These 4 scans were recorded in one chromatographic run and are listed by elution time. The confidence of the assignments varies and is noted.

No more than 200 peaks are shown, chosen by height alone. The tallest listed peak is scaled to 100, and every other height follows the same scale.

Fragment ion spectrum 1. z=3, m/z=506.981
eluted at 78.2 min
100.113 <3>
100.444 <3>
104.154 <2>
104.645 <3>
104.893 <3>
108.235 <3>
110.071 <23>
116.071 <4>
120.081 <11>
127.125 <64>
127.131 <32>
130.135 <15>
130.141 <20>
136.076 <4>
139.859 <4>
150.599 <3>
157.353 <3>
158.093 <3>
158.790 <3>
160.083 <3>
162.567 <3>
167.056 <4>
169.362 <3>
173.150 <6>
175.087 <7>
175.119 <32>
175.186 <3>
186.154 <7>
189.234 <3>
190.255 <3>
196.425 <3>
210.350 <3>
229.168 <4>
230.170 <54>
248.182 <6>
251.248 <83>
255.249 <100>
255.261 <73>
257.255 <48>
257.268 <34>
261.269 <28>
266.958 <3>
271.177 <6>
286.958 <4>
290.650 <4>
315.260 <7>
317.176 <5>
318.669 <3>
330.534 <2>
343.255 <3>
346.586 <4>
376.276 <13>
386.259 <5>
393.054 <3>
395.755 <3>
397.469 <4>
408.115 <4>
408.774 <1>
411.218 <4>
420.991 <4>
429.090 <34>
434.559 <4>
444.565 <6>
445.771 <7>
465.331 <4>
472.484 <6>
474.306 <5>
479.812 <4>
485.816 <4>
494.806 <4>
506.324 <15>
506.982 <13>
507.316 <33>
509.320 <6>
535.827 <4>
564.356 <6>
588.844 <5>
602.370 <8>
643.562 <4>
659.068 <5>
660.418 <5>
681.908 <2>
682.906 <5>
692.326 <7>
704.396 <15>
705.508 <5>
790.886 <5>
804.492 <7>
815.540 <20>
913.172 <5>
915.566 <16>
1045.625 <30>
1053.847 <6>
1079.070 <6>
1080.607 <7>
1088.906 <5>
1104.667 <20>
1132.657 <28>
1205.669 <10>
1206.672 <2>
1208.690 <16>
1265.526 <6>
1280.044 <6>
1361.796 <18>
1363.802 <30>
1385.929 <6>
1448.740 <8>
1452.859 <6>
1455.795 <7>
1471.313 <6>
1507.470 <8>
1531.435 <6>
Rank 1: [TMT6plex]-LK[TMT6plex]DTESVIR - 90%
PTMs: a TMT 6/10/11-plex tag on the N-terminus and a TMT 6/10/11-plex tag on K2 | Chemical formula: C61[13C]8H121N15[15N]2O20 | Neutral mass: 1517.921 Da
Identified fragments:
127.13 → tag reporter
230.17 → tag ion
175.12 → y1+
127.13 → tag reporter
1045.63 → b5+
1132.66 → b6+
1104.67 → a6+
815.54 → b3+
130.14 → tag reporter
130.14 → tag reporter
704.40 → y6+
506.98 → prec+++
315.26 → a1+
271.18 → y2-NH3+
474.31 → y4+
588.84 → y8++
343.26 → b1+
158.09 → y1-NH3+

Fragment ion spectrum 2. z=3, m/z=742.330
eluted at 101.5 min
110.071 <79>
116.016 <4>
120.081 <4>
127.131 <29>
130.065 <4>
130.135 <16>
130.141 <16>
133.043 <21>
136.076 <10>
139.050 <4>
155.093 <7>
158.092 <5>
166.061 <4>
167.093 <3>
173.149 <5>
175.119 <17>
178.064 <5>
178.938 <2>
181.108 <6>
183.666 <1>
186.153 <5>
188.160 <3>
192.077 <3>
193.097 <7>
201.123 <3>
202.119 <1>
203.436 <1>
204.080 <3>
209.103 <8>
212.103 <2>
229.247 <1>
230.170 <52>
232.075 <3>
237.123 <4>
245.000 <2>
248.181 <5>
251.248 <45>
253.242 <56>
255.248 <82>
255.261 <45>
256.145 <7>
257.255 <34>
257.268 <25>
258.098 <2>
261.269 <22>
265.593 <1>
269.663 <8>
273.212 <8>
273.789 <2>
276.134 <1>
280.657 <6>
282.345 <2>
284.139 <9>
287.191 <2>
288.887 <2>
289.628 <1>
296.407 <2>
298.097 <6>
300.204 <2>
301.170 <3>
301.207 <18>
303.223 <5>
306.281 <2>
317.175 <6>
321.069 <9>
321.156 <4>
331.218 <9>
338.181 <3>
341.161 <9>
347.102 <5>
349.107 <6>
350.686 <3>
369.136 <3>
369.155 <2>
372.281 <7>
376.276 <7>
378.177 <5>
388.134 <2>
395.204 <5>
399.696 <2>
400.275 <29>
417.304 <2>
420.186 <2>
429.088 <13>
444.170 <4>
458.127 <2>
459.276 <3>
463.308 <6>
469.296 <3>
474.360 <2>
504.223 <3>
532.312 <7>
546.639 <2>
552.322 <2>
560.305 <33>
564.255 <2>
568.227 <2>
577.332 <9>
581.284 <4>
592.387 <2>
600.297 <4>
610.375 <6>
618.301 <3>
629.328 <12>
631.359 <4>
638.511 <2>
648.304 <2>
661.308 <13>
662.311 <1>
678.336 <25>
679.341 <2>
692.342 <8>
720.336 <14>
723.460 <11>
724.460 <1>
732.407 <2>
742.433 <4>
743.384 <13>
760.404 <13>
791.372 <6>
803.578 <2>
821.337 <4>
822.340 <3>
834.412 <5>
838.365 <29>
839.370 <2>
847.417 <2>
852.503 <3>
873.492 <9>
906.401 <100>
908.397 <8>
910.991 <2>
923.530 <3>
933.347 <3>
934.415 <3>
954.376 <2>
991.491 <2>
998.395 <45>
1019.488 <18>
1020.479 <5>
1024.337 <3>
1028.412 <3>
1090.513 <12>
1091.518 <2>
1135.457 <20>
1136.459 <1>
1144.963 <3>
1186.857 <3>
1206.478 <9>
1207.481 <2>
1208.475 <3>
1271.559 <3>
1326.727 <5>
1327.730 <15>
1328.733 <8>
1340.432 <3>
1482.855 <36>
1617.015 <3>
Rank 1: [TMT6plex]-AVC[Carbamidomethyl]C[Carbamidomethyl]ADLAHC[Carbamidomethyl]C[Carbamidomethyl]PWGYR - 99%
PTMs: a TMT 6/10/11-plex tag on the N-terminus, carbamidomethylation on C3, carbamidomethylation on C4, carbamidomethylation on C10 and carbamidomethylation on C11 | Chemical formula: C91[13C]4H142N27[15N]O26S4 | Protein's organism: Cyprinodon variegatus | Neutral mass: 2223.968 Da
Identified fragments:
906.40 → b6+
110.07 → immonium H
230.17 → tag ion
998.40 → y7+
560.31 → b3+
127.13 → tag reporter
400.28 → b2+
838.37 → y6+
678.34 → y5+
133.04 → immonium C(cam)
1135.46 → y8+
1019.49 → b7+
301.21 → b1+
175.12 → y1+
130.14 → tag reporter
130.14 → tag reporter
720.34 → b4+
661.31 → y5-NH3+
1090.51 → b8+
136.08 → immonium Y
321.07 → internal-C[Carbamidomethyl]C[Carbamidomethyl]
341.16 → internal-PWG
284.14 → internal-PW
209.10 → internal-AH
273.21 → a1+
692.34 → a4+
256.15 → internal-PW-CO
372.28 → a2+
532.31 → a3+
791.37 → b5+
181.11 → internal-AH-CO
298.10 → internal-HC[Carbamidomethyl]
158.09 → y1-NH3+
395.20 → y3+
378.18 → y3-NH3+
347.10 → internal-C[Carbamidomethyl]AD
321.16 → y2-NH3+
444.17 → internal-C[Carbamidomethyl]PW
821.34 → y6-NH3+
581.28 → y4+
504.22 → internal-PWGY
232.08 → internal-C[Carbamidomethyl]A
204.08 → internal-C[Carbamidomethyl]A-CO
338.18 → y2+
822.34 → y6-NH3+ isotope
369.14 → internal-AHC[Carbamidomethyl]
564.26 → y4-NH3+
679.34 → y5+ isotope
991.49 → a7+
954.38 → y15-NH3++
458.13 → internal-HC[Carbamidomethyl]C[Carbamidomethyl]
568.23 → y8++
1091.52 → b8+ isotope
839.37 → y6+ isotope
1136.46 → y8+ isotope
662.31 → y5-NH3+ isotope

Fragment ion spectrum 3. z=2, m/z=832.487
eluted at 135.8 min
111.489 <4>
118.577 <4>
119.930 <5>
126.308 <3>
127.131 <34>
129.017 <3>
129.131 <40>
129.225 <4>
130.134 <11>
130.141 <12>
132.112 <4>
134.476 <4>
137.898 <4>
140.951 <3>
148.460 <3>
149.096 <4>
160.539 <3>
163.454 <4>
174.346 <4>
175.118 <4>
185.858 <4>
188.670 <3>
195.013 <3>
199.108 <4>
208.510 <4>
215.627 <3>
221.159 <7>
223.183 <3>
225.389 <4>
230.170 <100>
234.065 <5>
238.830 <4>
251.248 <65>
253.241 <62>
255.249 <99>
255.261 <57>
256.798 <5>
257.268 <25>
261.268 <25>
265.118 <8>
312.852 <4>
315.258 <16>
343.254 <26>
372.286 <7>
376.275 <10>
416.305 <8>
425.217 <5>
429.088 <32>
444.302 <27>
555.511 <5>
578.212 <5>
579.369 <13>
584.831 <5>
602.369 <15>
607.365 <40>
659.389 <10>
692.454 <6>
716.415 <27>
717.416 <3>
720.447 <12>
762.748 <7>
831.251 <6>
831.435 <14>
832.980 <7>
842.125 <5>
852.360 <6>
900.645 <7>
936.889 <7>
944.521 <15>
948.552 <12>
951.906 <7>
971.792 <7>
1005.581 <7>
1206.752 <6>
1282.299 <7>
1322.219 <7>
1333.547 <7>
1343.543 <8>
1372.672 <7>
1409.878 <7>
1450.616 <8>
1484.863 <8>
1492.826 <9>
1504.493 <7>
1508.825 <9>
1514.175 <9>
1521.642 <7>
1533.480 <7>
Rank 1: [TMT6plex]-LTYILDGGPEK[TMT6plex] - 99%
PTMs: a TMT 6/10/11-plex tag on the N-terminus and a TMT 6/10/11-plex tag on K11 | Chemical formula: C71[13C]8H128N14[15N]2O22 | Neutral mass: 1662.959 Da
Identified fragments:
230.17 → tag ion
129.13 → tag reporter
607.37 → b3+
127.13 → tag reporter
444.30 → b2+
716.42 → y5+
343.25 → b1+
315.26 → a1+
602.37 → y3+
944.52 → y7+
579.37 → a3+
948.55 → b6+
130.14 → tag reporter
720.45 → b4+
130.13 → tag reporter
376.28 → y1+
659.39 → y4+
416.31 → a2+
1005.58 → b7+
692.45 → a4+
717.42 → y5+ isotope

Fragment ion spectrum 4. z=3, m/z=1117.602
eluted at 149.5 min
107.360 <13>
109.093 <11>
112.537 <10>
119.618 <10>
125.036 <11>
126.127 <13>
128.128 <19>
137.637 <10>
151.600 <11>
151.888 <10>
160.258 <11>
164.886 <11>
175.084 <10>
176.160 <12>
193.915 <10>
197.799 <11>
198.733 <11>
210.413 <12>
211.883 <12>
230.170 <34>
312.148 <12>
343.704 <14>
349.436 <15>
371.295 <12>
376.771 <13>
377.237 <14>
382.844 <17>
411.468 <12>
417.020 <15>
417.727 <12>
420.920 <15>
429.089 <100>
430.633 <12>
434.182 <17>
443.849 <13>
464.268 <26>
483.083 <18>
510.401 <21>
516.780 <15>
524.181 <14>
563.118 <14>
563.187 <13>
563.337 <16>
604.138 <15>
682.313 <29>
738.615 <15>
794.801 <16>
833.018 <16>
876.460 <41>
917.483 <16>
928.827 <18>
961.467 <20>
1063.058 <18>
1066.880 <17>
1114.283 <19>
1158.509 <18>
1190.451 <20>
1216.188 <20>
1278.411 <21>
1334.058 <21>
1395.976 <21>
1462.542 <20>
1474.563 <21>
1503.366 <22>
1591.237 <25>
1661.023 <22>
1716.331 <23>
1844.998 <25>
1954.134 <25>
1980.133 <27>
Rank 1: [TMT6plex]-FSVPTDPTTNEGLVTVVK[TMT6plex]PIDYETNR - 60%
Neutral mass: 3349.784 Da
Identified fragments:
876.46 → b6+
230.17 → tag ion
682.31 → y5+
464.27 → b2+
128.13 → tag reporter
563.34 → b3+
377.24 → b1+
126.13 → tag reporter

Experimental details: Organism of origin: Cyprinodon variegatus. The sample: run type: fraction series; material: liver; sex: male; TMT mix: 5 ethinyl estradiol 100 ng/L pools and 5 solvent control (DMSO) pools; time: 7 days exposure. Proteins were cut into peptides with trypsin. Spectra from LTQ Orbitrap Elite.